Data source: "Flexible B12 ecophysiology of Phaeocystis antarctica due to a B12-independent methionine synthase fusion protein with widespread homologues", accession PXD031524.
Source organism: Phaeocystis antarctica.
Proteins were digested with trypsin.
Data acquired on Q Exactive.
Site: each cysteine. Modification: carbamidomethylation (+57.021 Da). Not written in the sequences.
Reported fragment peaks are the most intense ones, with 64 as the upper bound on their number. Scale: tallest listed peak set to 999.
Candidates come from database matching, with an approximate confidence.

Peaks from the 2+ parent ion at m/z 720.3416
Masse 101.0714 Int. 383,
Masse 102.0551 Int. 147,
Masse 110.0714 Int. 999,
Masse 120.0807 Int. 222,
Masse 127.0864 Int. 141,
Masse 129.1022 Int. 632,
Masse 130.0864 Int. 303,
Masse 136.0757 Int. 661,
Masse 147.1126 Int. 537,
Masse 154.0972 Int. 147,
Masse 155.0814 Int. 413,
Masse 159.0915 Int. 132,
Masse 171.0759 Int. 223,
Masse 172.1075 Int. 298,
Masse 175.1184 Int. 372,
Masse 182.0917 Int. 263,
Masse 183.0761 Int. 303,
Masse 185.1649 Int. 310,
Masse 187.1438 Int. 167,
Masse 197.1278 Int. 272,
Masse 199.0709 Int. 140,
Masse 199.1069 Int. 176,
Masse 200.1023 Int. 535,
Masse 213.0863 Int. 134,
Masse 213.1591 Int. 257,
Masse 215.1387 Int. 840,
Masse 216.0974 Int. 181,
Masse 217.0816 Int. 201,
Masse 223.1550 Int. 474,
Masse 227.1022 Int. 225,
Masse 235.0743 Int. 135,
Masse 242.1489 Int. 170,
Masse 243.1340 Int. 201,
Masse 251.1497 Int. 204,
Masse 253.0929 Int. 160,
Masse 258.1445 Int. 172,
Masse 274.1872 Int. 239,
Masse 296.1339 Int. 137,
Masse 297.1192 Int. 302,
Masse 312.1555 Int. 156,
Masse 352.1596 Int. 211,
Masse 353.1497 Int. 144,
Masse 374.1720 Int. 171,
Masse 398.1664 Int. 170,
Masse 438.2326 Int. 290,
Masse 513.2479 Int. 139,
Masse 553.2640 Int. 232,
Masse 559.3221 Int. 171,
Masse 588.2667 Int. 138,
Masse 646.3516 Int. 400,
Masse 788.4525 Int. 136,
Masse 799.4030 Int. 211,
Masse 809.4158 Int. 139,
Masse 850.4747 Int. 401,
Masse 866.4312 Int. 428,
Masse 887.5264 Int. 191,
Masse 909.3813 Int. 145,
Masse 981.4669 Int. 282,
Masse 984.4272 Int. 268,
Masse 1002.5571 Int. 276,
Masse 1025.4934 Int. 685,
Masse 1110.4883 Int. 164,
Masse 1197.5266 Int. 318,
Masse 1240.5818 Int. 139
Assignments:
147.1126,y1 +K
438.2326,y3 +YQ
553.2640,y4 +D
799.4030,y6 +FV
1025.4934,y8 +PE
513.2479,y8++
1240.5818,y10 +NT
200.1023,b2 +QA
129.1022,y1-H2O
130.0864,y1-NH3
258.1445,y2-NH3
182.0917,b2-H2O
183.0761,b2-NH3
296.1339,b3-H2O
297.1192,b3-NH3
398.1664,b4-NH3
984.4272,b9-H2O
101.0714,a1
172.1075,a2
374.1720,internal PEF
588.2667,internal PEFVD
102.0551,imm E
120.0807,imm F
136.0757,imm Y
Leading candidate: QANTPEFVDYQK [secure]
Mods: none
Chemical formula: C64H94N16O22
Monoisotopic mass: 1438.6729 Da
Share of listed intensity explained: 41%
Bond coverage: 6 of 11
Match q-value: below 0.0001
Residues whose order the peaks leave open: Q1-A2, N3-T4, P5-E6, F7-V8, Y10-Q11